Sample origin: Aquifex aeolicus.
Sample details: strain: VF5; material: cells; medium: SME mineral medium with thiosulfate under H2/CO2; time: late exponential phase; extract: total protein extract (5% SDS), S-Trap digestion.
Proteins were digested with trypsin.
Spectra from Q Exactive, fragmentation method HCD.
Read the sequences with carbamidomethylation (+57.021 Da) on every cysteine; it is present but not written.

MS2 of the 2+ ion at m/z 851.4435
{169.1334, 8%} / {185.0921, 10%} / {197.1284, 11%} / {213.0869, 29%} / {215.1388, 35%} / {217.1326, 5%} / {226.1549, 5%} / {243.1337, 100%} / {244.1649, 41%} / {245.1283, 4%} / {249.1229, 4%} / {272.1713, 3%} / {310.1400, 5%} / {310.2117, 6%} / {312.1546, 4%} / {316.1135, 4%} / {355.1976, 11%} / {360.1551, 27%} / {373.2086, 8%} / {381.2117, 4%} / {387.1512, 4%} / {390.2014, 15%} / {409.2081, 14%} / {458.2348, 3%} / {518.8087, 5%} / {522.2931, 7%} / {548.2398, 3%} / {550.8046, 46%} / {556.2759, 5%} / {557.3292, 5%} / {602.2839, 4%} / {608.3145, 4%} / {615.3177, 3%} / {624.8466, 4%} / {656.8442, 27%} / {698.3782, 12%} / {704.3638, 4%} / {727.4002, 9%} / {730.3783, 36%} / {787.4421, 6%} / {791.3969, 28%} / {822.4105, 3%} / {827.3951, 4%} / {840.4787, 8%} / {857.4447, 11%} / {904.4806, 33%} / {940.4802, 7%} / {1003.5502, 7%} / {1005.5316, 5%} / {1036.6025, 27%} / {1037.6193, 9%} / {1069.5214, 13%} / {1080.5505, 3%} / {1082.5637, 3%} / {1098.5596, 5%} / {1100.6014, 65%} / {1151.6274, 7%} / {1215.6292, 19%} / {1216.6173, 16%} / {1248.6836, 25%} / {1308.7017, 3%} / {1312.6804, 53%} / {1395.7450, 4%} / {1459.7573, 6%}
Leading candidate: LEFPDPVISM[+15.9949]AIEPK
Est. probability: 0.99
Lower-ranked matches: n/a
PTMs: oxidation on M10
Chemical formula: C78H124N16O24S
Bond coverage: 11 of 14
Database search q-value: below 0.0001
Protein match: Elongation factor G (fusA, O66428)
Protein's organism: Aquifex aeolicus
Observed mass: 1700.872 Da
Stretches of unproven order: L1-E2, A11-I12, P14-K15
Peak annotations:
- 243.1337: b2
- 1100.6014: y10
- 1312.6804: y12
- 550.8046: y10++
- 244.1649: y2
- 730.3783: y13++
- 215.1388: a2
- 904.4806: y8
- 213.0869: int. PD
- 791.3969: y7
- 1036.6025: y10-CH4SO
- 656.8442: y12++
- 360.1551: int. FPD
- 1248.6836: y12-CH4SO
- 1215.6292: y11
- 390.2014: b3
- 409.2081: int. PDPV
- 698.3782: y13-CH4SO++
- 355.1976: y3-H2O
- 197.1284: int. PV
- 185.0921: int. PD-CO
- 727.4002: y7-CH4SO
- 373.2086: y3
- 840.4787: y8-CH4SO
- 169.1334: int. PV-CO
- 1151.6274: y11-CH4SO
- 1003.5502: y9
- 522.2931: int. PDPVI
- 310.2117: int. PVI
- 1459.7573: y13
- 217.1326: int. FP-CO
- 226.1549: y2-H2O
- 557.3292: y5
- 310.1400: int. PDP
- 518.8087: y10-CH4SO++
- 608.3145: y11++
- 704.3638: y6
- 312.1546: int. DPV
- 245.1283: int. FP
- 602.2839: b5
- 1395.7450: y13-CH4SO
- 624.8466: y12-CH4SO++
- 615.3177: int. PVISM[+15.9949]A